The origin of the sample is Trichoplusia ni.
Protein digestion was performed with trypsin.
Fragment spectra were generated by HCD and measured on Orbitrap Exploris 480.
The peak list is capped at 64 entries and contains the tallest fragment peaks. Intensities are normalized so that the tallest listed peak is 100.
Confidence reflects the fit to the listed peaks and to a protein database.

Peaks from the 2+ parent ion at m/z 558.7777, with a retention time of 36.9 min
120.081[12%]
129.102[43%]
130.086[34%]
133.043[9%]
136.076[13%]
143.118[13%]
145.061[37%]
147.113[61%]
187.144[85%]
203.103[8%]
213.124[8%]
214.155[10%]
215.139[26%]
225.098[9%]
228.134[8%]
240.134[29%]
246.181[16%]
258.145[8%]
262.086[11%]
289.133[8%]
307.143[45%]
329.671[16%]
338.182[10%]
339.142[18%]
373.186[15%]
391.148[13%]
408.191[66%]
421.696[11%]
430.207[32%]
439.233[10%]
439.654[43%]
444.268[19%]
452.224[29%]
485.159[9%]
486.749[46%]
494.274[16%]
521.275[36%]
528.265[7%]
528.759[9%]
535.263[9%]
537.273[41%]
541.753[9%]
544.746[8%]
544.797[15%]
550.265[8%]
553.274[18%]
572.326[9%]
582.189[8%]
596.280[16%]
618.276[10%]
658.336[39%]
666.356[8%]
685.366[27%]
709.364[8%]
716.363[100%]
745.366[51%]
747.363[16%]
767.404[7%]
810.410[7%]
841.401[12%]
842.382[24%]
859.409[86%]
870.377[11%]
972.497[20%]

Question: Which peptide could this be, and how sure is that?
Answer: [Carbamyl]-TLNSHITC[Carbamidomethyl]K (fairly confident)

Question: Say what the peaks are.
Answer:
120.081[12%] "unknown"
129.102[43%] "y1-H2O"
130.086[34%] "y1-NH3"
133.043[9%] "C(cam) immonium"
136.076[13%] "unknown"
143.118[13%] "unknown"
145.061[37%] "b1"
147.113[61%] "y1"
187.144[85%] "internal IT-CO"
203.103[8%] "unknown"
213.124[8%] "unknown"
214.155[10%] "unknown"
215.139[26%] "internal IT"
225.098[9%] "internal SH"
228.134[8%] "internal LN"
240.134[29%] "b2-H2O"
246.181[16%] "unknown"
258.145[8%] "b2"
262.086[11%] "internal TC[Carbamidomethyl]"
289.133[8%] "y2-H2O"
307.143[45%] "y2"
329.671[16%] "y5++"
338.182[10%] "internal SHI"
339.142[18%] "internal NSH"
373.186[15%] "y6++"
391.148[13%] "unknown"
408.191[66%] "y3"
421.696[11%] "y7-NH3++"
430.207[32%] "y7++"
439.233[10%] "internal SHIT"
439.654[43%] "unknown"
444.268[19%] "unknown"
452.224[29%] "internal LNSH"
485.159[9%] "unknown"
486.749[46%] "y8++"
494.274[16%] "unknown"
521.275[36%] "y4"
528.265[7%] "unknown"
528.759[9%] "unknown"
535.263[9%] "unknown"
537.273[41%] "unknown"
541.753[9%] "unknown"
544.746[8%] "unknown"
544.797[15%] "unknown"
550.265[8%] "precursor-NH3++"
553.274[18%] "unknown"
572.326[9%] "unknown"
582.189[8%] "unknown"
596.280[16%] "b5"
618.276[10%] "unknown"
658.336[39%] "y5"
666.356[8%] "unknown"
685.366[27%] "unknown"
709.364[8%] "b6"
716.363[100%] "unknown"
745.366[51%] "y6"
747.363[16%] "unknown"
767.404[7%] "unknown"
810.410[7%] "b7"
841.401[12%] "y7-H2O"
842.382[24%] "y7-NH3"
859.409[86%] "y7"
870.377[11%] "unknown"
972.497[20%] "y8"

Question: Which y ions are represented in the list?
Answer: y1, y2, y3, y4, y5, y6, y7 and y8.

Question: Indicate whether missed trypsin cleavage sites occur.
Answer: No missed sites.

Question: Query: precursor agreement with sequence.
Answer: theoretical_mz=558.7769; error=+1.3 ppm.